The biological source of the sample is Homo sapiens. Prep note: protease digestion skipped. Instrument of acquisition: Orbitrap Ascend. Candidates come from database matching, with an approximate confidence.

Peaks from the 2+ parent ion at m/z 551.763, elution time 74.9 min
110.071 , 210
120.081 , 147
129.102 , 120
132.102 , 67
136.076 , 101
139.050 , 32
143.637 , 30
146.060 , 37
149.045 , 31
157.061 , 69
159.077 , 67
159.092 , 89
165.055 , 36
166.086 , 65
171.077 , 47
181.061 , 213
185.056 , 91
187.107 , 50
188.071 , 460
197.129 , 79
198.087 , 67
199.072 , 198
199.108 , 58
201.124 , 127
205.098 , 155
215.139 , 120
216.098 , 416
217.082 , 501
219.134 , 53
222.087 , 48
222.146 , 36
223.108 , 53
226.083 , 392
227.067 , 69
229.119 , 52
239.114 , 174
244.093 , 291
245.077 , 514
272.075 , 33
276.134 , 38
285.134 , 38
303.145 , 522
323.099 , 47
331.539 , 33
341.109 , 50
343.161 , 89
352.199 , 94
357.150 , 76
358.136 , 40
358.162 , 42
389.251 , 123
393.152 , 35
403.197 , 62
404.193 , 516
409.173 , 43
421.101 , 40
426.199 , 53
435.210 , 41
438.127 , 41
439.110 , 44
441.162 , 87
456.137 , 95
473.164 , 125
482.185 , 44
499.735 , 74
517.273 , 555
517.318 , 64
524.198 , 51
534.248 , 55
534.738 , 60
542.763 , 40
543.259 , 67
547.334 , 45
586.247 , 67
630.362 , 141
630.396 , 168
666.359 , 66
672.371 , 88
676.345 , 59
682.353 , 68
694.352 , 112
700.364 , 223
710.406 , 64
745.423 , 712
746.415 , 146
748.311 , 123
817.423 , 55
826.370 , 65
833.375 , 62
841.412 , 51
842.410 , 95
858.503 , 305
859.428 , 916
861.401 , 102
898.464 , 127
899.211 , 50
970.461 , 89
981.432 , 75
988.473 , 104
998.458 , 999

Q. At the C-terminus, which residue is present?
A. Phenylalanine [F].

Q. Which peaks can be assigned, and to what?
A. 859.428 y7, 517.273 y4, 303.145 y2, 404.193 y3, 216.098 a2, 226.083 b2-H2O, 244.093 b2, 110.071 imm(H), 120.081 imm(F), 630.362 y5, 473.164 b4, 988.473 y8, 456.137 b4-NH3, 842.410 y7-NH3, 352.199 int ITH, 343.161 int NDI, 970.461 y8-H2O, 227.067 b2-NH3, 586.247 b5, 166.086 y1, 341.109 b3-NH3, 358.136 b3, 285.134 y2-H2O

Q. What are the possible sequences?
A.
1. NENDIITHF, 99%
Probable co-eluting peptide: DELDLQRTL (2+, m/z 551.79): 132.102 y1, 245.077 b2, 358.162 b3, 389.251 y3, 630.396 y5, 745.423 y6, 858.503 y7